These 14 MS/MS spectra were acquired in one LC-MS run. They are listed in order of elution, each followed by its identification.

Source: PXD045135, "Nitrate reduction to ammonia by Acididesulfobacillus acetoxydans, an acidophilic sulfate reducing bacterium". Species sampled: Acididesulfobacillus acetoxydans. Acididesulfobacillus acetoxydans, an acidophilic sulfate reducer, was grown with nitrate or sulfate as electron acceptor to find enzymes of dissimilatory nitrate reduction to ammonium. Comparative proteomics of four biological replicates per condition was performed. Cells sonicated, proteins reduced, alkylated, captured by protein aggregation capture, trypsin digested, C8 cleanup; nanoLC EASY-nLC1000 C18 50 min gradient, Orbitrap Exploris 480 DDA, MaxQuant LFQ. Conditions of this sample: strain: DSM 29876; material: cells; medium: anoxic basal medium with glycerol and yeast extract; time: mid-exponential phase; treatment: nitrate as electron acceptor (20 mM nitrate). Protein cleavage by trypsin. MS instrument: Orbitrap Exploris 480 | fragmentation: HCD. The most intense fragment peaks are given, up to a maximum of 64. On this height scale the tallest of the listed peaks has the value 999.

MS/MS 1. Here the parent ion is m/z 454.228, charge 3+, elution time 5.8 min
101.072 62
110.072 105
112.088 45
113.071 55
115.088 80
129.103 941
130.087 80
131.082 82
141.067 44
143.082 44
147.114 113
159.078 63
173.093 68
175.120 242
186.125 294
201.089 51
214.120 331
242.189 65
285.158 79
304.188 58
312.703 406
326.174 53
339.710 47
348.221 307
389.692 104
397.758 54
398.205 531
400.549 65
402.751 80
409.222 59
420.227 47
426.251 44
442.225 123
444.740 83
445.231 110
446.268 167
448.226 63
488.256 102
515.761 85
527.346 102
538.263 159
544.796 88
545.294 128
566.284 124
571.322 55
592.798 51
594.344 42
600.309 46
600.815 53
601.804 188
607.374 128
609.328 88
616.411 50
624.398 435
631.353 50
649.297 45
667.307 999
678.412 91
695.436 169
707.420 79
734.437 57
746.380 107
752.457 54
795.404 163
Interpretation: GTATFHDAERGAK, 90%
Modifications: none
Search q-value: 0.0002
Neutral mass: 1359.662 Da
Stretches of unproven order: G1-T2, A8-A12
Annotation:
129.10 y1-H2O
601.80 y11++
566.28 y10++
442.23 y8++
147.11 y1
746.38 y7
110.07 imm H
515.76 y9++
131.08 a2
130.09 y1-NH3
159.08 b2
448.23 prec-H2O+++
592.80 y11-H2O++
631.35 y6
112.09 imm R-NH3
141.07 b2-H2O

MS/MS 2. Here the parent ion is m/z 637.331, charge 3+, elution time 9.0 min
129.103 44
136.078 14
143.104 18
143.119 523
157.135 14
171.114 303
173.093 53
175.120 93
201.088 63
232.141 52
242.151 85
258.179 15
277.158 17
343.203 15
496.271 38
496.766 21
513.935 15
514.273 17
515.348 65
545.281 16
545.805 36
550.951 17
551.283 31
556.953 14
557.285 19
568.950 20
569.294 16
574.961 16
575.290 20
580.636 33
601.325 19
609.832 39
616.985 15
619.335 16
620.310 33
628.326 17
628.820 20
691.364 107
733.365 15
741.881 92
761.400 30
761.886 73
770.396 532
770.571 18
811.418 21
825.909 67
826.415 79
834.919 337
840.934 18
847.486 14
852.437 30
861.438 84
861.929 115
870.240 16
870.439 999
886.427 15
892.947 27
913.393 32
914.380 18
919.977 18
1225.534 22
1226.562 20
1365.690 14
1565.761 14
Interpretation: AVAEGTYQVHSHDIARR, 99%
Modifications: none
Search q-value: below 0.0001
Neutral mass: 1908.971 Da
Stretches of unproven order: H10-D13, I14-R16
Annotation:
870.44 y15++
770.40 y13++
143.12 a2
834.92 y14++
171.11 b2
861.93 y15-NH3++
691.36 y11++
175.12 y1
741.88 y12++
242.15 b3
861.44 y15-H2O++
826.42 y14-NH3++
761.89 y13-NH3++
825.91 y14-H2O++
515.35 y4
201.09 internal AE
173.09 internal AE-CO
609.83 y10++
496.27 y8++
545.81 y9++
761.40 y13-H2O++
601.33 y10-NH3++
557.29 y14+++ M+1
919.98 y16++
258.18 y4++
733.37 y12-NH3++
136.08 imm Y
556.95 y14+++

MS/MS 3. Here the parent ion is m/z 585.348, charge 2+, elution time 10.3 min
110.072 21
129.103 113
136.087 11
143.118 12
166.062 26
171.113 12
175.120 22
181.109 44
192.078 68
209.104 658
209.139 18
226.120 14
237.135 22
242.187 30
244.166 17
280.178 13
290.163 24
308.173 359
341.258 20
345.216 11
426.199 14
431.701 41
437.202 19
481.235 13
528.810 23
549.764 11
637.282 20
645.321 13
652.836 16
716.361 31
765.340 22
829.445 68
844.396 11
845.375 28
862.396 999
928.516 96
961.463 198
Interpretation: LKVLANADTPK, 90%
Modifications: none
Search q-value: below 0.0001
Neutral mass: 1168.681 Da
Stretches of unproven order: N6-D8, P10-K11
Annotation:
129.10 y1-H2O
928.52 y9
829.45 y8
716.36 y7
242.19 b2
528.81 y10++
341.26 b3
244.17 y2
645.32 y6
345.22 y3
Another precursor seems to contribute: AHVPQAEMMR (2+, m/z 585.28): y1 175.12, b2 209.10, b3 308.17, y3 437.20, y5 637.28, y6 765.34, y7 862.40, y8 961.46

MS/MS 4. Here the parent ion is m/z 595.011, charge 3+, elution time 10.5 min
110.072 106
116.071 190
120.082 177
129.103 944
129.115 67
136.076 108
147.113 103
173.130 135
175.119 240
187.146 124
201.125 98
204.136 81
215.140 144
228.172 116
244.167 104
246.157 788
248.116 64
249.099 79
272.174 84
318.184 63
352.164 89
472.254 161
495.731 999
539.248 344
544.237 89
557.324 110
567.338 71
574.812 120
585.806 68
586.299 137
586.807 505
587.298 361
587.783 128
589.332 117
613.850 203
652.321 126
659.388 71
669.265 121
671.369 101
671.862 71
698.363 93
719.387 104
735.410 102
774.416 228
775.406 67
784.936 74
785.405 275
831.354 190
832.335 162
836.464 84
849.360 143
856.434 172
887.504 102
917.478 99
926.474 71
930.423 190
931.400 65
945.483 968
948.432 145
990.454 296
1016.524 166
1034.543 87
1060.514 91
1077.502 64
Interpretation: LTVKDPNKIDENRLK, 90%
Modifications: none
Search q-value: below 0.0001
Neutral mass: 1782.011 Da
Stretches of unproven order: L1-T2, P6-K8, E11-L14
Annotation:
129.10 y1-H2O
774.42 y6
613.85 y10++
215.14 b2
187.15 a2
589.33 prec-NH3+++
557.32 b5
147.11 y1
735.41 y12++
887.50 y7
671.37 y11++
784.94 y13++
659.39 y5
129.12 imm R
Another precursor seems to contribute: LGFASSRPEAR (2+, m/z 595.82): y1 175.12, y2 246.16, b3 318.18, y4 472.25, b7 719.39, b9 945.48, b10 1016.52

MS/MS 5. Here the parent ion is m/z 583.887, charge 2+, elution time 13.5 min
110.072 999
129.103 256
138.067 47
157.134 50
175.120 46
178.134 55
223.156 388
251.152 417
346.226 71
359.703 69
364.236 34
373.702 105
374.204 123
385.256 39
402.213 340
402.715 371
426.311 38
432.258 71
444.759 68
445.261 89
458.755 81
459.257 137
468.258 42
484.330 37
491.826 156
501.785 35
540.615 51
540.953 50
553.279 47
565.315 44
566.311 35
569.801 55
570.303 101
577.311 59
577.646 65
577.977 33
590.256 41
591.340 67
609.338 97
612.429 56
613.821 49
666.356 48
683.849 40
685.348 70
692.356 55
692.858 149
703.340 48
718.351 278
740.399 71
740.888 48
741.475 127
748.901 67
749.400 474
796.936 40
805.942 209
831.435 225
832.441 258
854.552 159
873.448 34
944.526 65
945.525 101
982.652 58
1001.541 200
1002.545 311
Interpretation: AIKLEKVPLR, 90%
Modifications: none
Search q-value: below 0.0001
Neutral mass: 1165.759 Da
Stretches of unproven order: A1-I2, P8-L9
Annotation:
854.55 y7
491.83 y8++
741.48 y6
982.65 y8
612.43 y5
157.13 a2
175.12 y1
385.26 y3
426.31 b4
484.33 y4
Another precursor seems to contribute: HLLGTSHGLLGNDREK (3+, m/z 582.98): b2 251.15, b3 364.24, y3 432.26, b6 609.34, y6 718.35, y7 831.44, y8 944.53, y9 1001.54

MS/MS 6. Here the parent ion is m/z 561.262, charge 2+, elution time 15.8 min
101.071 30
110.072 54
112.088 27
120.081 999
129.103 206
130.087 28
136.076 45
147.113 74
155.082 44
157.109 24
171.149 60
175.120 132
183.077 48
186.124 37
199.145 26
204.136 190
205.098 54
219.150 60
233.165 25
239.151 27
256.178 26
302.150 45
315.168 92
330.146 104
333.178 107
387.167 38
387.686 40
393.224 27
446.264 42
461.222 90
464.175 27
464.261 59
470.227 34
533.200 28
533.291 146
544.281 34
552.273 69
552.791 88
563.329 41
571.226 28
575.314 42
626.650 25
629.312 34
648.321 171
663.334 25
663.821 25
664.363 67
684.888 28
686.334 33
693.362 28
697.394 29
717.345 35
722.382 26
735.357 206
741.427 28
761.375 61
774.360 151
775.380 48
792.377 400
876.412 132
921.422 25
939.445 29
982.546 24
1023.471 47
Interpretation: TMQEGEAIDK, 90%
Modifications: none
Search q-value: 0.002
Neutral mass: 1120.509 Da
Stretches of unproven order: T1-Q3, E4-G5, A7-D9
Annotation:
129.10 y1-H2O
147.11 y1
761.38 y7
205.10 a2
575.31 y5
446.26 y4
101.07 imm Q
130.09 y1-NH3

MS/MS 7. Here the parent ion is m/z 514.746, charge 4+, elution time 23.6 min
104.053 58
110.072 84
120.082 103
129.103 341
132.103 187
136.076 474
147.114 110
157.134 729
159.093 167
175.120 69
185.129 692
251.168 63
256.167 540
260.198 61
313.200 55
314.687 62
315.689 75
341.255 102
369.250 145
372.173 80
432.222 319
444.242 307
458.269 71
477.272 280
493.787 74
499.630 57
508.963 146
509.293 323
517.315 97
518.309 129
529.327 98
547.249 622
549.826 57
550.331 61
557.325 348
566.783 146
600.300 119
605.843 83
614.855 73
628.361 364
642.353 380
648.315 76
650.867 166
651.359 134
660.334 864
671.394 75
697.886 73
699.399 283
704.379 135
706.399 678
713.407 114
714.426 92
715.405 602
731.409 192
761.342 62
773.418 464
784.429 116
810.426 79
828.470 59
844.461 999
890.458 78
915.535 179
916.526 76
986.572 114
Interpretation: YAHFAGNYGNAWWKQDK, 90%
Modifications: none
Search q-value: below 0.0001
Neutral mass: 2054.955 Da
Stretches of unproven order: Y1-H3, F4-N7, G9-A11, W13-D16
Annotation:
136.08 imm Y
129.10 y1-H2O
159.09 imm W
566.78 y9++
704.38 y5
147.11 y1
120.08 imm F
110.07 imm H
372.17 b3
890.46 y6
648.32 y10++
761.34 b7
Another precursor seems to contribute: RVGMIAAIERGEKI (3+, m/z 514.97): y1 132.10, y2 260.20, b3 313.20, b4 444.24, b5 557.33, b6 628.36, b7 699.40, y6 731.41, y8 915.54, y9 986.57

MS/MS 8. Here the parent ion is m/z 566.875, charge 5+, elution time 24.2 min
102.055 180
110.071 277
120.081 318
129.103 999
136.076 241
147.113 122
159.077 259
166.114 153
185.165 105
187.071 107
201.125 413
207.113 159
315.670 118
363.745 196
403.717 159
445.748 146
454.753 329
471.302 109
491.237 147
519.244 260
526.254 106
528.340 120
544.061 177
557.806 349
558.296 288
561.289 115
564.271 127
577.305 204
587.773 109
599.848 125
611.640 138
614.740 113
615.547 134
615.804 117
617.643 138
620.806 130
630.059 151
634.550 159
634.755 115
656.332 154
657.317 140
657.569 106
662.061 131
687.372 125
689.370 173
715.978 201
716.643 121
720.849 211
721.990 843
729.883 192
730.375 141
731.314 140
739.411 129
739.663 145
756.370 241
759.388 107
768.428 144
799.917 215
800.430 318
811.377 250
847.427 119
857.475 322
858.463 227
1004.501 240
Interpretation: DAEGHEVELTKGNYLHFMESPDRR, 90%
Modifications: none
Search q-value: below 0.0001
Neutral mass: 2829.339 Da
Stretches of unproven order: D1-A2, E3-L9, T10-K11, G12-L15, F17-E19, S20-D22
Annotation:
120.08 imm F
110.07 imm H
519.24 y8++
159.08 a2
811.38 y13++
136.08 imm Y
102.06 imm E
166.11 y2++
617.64 y15+++
315.67 y5++
587.77 y9++
187.07 b2

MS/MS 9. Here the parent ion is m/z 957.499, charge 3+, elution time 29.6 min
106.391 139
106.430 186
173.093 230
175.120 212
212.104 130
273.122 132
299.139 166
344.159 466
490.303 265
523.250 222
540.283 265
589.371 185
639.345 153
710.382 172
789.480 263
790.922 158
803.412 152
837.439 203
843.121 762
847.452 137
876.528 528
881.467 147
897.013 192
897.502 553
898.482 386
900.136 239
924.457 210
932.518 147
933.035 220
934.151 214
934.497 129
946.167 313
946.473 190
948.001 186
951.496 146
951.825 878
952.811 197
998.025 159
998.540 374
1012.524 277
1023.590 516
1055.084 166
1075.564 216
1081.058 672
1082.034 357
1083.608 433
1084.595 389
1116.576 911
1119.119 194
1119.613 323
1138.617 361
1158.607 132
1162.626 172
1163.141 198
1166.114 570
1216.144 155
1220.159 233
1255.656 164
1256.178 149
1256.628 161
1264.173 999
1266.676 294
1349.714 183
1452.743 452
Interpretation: ATGNPVVAHEVTNKGEQDFSSLVTTLR, 99%
Modifications: none
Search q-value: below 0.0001
Neutral mass: 2869.475 Da
Stretches of unproven order: A1-T2, G3-N4, P5-V6, T12-N13, G15-E16, S21-L22, T24-L26
Annotation:
1264.17 y23++
1116.58 y20++
951.83 prec-NH3+++
1081.06 y19++
1166.11 y21++
876.53 y8
1023.59 y9
344.16 b4
1452.74 y13
898.48 y16++
1138.62 y10
1266.68 y11
1012.52 y18++
540.28 b6
490.30 y4
789.48 y7
900.14 y25+++
173.09 b2
523.25 b6-NH3
1075.56 b11
175.12 y1
924.46 b18++
948.00 y17++
589.37 y5
1349.71 y25++
710.38 b8
1255.66 y23-NH3++
790.92 y14++
639.35 b7
951.50 prec-H2O+++
847.45 b9
273.12 internal TGN
1158.61 b12-H2O
212.10 b3-H2O

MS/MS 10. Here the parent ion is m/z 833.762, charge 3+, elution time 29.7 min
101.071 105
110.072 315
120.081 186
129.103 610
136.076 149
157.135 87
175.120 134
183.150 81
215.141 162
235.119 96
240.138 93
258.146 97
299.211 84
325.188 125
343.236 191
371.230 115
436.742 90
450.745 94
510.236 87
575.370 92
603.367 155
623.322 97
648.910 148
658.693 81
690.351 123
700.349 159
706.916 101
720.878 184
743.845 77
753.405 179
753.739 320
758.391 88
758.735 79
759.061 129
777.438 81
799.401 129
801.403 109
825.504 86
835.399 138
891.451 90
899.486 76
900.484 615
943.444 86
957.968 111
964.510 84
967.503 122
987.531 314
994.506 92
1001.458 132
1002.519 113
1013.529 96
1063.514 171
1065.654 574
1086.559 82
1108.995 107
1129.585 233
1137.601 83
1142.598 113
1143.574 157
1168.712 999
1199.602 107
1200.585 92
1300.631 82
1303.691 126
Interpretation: SAVHDIGSAKDFEELPLLEGESR, 90%
Modifications: none
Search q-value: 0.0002
Neutral mass: 2498.264 Da
Stretches of unproven order: S1-V3, H4-D5, G7-E13, P16-L17, L18-S22
Annotation:
900.48 y8
110.07 imm H
120.08 imm F
1063.51 b11-H2O
175.12 y1
690.35 y6
1142.60 y10
623.32 b6
258.15 b3
450.75 y8++
240.14 b3-H2O
510.24 b5
743.85 b14++

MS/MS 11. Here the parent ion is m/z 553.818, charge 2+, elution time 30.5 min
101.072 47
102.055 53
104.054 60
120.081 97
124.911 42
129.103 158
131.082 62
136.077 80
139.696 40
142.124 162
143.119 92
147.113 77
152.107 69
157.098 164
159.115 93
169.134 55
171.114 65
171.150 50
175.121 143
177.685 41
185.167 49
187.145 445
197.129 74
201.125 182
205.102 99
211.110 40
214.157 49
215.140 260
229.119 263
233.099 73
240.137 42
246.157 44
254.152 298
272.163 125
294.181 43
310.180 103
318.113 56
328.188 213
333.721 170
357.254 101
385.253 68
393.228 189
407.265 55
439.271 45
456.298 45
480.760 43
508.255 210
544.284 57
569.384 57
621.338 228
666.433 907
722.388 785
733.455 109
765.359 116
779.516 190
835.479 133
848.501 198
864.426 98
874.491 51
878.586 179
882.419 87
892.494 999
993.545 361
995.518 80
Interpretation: LTGLTLDFAR, 99%
Modifications: none
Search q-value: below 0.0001
Neutral mass: 1105.621 Da
Stretches of unproven order: none
Annotation:
892.49 y8
722.39 y6
187.15 a2
993.55 y9
254.15 b3-H2O
215.14 b2
621.34 y5
508.26 y4
393.23 y3
175.12 y1
835.48 y7
272.16 b3
357.25 a4
120.08 imm F
143.12 internal GL-CO
197.13 b2-H2O
385.25 b4
171.11 internal GL
874.49 y8-H2O
246.16 y2
Another precursor seems to contribute: EVVLPLAPLR (2+, m/z 553.85): b2 229.12, b3 328.19, y4 456.30, y5 569.38, y6 666.43, y7 779.52, y8 878.59

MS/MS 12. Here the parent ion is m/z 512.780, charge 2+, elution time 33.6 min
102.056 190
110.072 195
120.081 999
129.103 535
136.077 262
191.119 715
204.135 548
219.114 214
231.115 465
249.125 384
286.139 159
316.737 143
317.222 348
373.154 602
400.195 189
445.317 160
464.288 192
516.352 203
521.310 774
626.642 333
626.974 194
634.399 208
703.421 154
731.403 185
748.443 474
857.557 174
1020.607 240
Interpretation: EFNLGFLGK, 99%
Modifications: none
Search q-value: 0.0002
Neutral mass: 1023.545 Da
Stretches of unproven order: E1-F2, G8-K9
Annotation:
120.08 imm F
521.31 y5
373.15 b3-H2O
204.14 y2
129.10 y1-H2O
748.44 y7
249.13 a2
317.22 y3
634.40 y6
464.29 y4
102.06 a1
731.40 y7-NH3

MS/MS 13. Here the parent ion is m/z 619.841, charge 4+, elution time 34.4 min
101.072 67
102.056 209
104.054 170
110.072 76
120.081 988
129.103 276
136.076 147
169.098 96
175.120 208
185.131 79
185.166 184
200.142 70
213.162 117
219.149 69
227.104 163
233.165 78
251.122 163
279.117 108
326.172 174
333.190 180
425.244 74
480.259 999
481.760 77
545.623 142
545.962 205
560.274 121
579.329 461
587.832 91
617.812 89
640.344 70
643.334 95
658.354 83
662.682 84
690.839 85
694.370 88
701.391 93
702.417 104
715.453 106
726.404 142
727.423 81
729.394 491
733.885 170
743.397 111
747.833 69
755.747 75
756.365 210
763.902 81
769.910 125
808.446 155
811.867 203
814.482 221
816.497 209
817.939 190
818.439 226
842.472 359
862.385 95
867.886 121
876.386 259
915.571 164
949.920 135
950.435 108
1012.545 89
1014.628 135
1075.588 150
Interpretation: LRVDSSALPAYEVLEMATVKGAR, 90%
Modifications: none
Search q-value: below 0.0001
Neutral mass: 2475.335 Da
Stretches of unproven order: L1-V3, D4-S6, P9-A10, Y11-E12, E15-M16, A17-A22
Annotation:
729.39 b7
579.33 y11-NH3++
842.47 b8
818.44 y15++ M+1
814.48 a8
102.06 imm E
175.12 y1
545.96 y15+++ M+1
817.94 y15++
104.05 imm M
733.89 y13++
1075.59 y10
136.08 imm Y
545.62 y15+++
560.27 internal PAYEV
702.42 y7
643.33 b12-NH3++
701.39 a7
587.83 y11++
658.35 b6
185.13 b3++
481.76 y9++
640.34 b6-H2O

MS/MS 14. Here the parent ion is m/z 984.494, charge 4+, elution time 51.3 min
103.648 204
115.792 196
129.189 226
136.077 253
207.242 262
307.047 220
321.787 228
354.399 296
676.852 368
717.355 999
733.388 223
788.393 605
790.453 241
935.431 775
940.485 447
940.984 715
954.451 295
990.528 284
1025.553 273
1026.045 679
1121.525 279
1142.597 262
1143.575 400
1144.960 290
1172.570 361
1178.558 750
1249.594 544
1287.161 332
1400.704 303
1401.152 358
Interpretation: VAKEQGHEVNIFLLDDAVAYAMTGLAGSVM[Oxidation]APTGDTAR, 90%
Modifications: oxidation on M30
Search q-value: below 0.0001
Neutral mass: 3933.947 Da
Stretches of unproven order: V1-F12, L14-A17, V18-A19, Y20-A21, M22-G24, S28-V29, P32-R38
Annotation:
717.36 y7
935.43 y9
1178.56 y12
940.98 b17++ M+1
788.39 y8
1249.59 y13
940.49 b17++
676.85 b12++
1287.16 b24++
1121.53 y11
1025.55 b19++
1142.60 b21++
136.08 imm Y
733.39 b13++